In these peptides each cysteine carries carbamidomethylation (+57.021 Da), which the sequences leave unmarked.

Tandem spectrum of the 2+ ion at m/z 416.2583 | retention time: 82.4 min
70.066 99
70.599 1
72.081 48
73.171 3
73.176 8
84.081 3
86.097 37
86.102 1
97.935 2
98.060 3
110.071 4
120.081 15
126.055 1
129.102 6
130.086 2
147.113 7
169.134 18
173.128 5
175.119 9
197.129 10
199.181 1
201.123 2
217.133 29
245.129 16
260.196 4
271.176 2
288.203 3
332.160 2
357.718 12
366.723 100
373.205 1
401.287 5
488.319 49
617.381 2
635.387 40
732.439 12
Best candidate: VPFSILR (prob. 99%)
Mass error: +0.7 ppm | From protein: Beta-galactosidase (NEMVEDRAFT_v1g161675, A7RQV8) | Location: 246-252
Peak labels: {"y6(2+)": 366.723, "immonium P": 70.066, "y4": 488.319, "immonium V": 72.081, "y5": 635.387, "immonium L/I": 86.097, "int(PF-CO)": 217.133, "a2": 169.134, "int(PF)": 245.129, "immonium F": 120.081, "y6": 732.439, "y6-H2O(2+)": 357.718, "b2": 197.129, "y1": 175.119, "y3": 401.287, "int(SI-CO)": 173.128, "y2": 288.203, "int(PFS)": 332.160, "int(SI)": 201.123, "y2-NH3": 271.176, "y5-H2O": 617.381}

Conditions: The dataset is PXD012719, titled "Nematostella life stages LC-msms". The sample material stems from Nematostella vectensis. The sample was digested using trypsin. Mass spectrometer Q Exactive, fragmentation HCD.